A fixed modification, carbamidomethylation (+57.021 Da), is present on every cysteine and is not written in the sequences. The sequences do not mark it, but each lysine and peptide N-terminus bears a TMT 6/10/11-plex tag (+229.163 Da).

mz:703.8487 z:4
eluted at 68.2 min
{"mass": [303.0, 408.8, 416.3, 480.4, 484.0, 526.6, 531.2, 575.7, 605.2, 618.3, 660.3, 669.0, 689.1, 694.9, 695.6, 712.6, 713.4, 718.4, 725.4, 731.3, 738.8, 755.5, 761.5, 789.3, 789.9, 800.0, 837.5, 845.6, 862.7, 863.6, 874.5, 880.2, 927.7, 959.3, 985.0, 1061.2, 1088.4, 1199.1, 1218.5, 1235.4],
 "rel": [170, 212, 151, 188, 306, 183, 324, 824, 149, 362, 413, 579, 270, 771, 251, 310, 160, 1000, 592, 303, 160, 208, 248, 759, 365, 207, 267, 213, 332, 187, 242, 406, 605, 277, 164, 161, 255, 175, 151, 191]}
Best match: GTQLHEANQQLQFENNAEDLQR
ID confidence: high
Modifications: only the fixed ones
Calculated monoisotopic mass: 2811.3739 Da
Matched intensity: 52%
Bonds covered: 13 of 21
Ions assigned:
303.0 y2
416.3 y3
480.4 y8 2+
484.0 b7 2+
531.2 y4
605.2 b9 2+
618.3 y10 2+
660.3 y5
669.0 b10 2+
725.4 b11 2+
731.3 y6
738.8 y12 2+
789.3 b12 2+
845.6 y7
862.7 b13 2+
927.7 b14 2+
959.3 y8
985.0 b15 2+
1088.4 y9
1199.1 b19 2+
1218.5 y10-NH3
1235.4 y10

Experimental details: This sample is of Homo sapiens origin. Brain capillaries lysed in DDM buffer, sonicated, reduced/alkylated, TCA-precipitated, LysC/trypsin digested, TMT 10-plex labelled, pooled, high-pH reversed-phase fractionated into 8 fractions; LC-MS2/MS3 on Orbitrap Fusion. Protein cleavage by trypsin. Instrument and fragmentation method: Orbitrap Fusion, CID. Fragments were measured at unit resolution, so match them within 0.5 m/z.